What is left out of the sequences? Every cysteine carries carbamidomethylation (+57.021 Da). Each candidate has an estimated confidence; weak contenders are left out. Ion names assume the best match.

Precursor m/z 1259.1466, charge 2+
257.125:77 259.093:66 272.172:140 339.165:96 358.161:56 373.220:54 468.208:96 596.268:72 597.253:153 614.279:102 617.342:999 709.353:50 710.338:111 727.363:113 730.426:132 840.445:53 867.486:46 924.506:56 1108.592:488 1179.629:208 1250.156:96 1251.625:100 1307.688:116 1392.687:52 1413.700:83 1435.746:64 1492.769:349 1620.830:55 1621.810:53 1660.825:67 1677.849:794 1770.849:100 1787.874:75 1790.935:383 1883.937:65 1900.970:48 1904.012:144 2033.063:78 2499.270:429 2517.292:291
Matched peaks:
ion	m/z
y2	272.172
y3	373.220
y5	617.342
y6	730.426
y7	867.486
y8	924.506
y10	1108.592
y11	1179.629
y12	1307.688
y13	1435.746
y14	1492.769
y15	1620.830
y16	1677.849
y17	1790.935
y18	1904.012
y19	2033.063
b2	257.125
b5	614.279
b6	727.363
b7	840.445
b17	1787.874
b18	1900.970
y16-NH3	1660.825
b3-NH3	339.165
b4-NH3	468.208
b5-H2O	596.268
b5-NH3	597.253
b6-H2O	709.353
b6-NH3	710.338
b13-NH3	1392.687
b17-NH3	1770.849
b18-NH3	1883.937
precursor	2517.292
int EE	259.093
int VEE	358.161
Leading candidate: QQVEEIIGQGQQAPSGHIPFTPR (confident, 99%)
Modified residues: none | Elemental formula: C110H173N33O35 | Theoretical neutral mass: 2516.2772 Da | Bonds covered: 17 of 22 | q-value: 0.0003 | Organism: Streptomyces rimosus | Observed mass: 2516.279 Da | Stretches of unproven order: V3-E4, P14-S15, P19-F20, P22-R23

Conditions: The sample was obtained from Streptomyces rimosus subsp. rimosus. Sample details: material: cells. Digestion of the proteins employed trypsin. Mass spectrometer: Q Exactive HF. The peak lists were processed by MaxQuant, which moves fragments of known charge to their 1+ m/z.